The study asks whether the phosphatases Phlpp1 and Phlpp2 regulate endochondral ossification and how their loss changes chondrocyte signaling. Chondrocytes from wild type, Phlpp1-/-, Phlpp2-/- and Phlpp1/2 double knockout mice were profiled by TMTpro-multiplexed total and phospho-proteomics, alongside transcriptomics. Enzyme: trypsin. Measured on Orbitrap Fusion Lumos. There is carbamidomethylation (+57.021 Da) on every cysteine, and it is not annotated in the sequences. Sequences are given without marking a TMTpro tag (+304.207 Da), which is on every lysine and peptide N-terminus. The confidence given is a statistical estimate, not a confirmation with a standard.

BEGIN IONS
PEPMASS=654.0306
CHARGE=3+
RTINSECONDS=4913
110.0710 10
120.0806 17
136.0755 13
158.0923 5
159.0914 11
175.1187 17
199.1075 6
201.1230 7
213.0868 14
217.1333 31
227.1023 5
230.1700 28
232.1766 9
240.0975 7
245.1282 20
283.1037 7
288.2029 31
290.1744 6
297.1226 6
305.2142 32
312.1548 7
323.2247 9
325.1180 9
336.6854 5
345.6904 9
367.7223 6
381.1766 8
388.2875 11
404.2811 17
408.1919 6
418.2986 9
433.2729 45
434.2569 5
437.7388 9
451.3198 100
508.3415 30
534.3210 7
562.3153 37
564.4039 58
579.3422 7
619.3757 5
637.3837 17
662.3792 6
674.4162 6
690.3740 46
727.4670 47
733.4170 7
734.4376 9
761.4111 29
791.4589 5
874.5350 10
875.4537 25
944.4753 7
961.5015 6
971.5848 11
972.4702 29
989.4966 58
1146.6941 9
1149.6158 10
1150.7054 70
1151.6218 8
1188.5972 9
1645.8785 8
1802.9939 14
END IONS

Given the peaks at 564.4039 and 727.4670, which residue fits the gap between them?
The gap equals 163.0631 and corresponds to tyrosine (Y), which has a residue mass of 163.0633.

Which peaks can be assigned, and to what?
451.3198 (y1 +K), 564.4039 (y2 +I), 727.4670 (y3 +Y), 874.5350 (y4 +F), 971.5848 (y5 +P), 433.2729 (b1 +Q), 562.3153 (b2 +E), 690.3740 (b3 +Q), 761.4111 (b4 +A), 875.4537 (b5 +N), 989.4966 (b6 +N), 972.4702 (b6-NH3), 534.3210 (a2), 662.3792 (a3), 733.4170 (a4), 961.5015 (a6), 217.1333 (internal PF-CO), 245.1282 (internal PF), 408.1919 (internal PFY), 120.0806 (imm(F)), 136.0755 (imm(Y)), 305.2142 (intact tag)

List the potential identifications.
QEQANNPFYIK
Probability correct: 99%
Other possibilities: none close

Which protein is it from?
AP-3 complex subunit delta-1 (Ap3d1, O54774), residues 674 to 684.

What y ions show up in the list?
y1, y2, y3, y4 and y5.

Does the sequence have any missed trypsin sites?
No, none.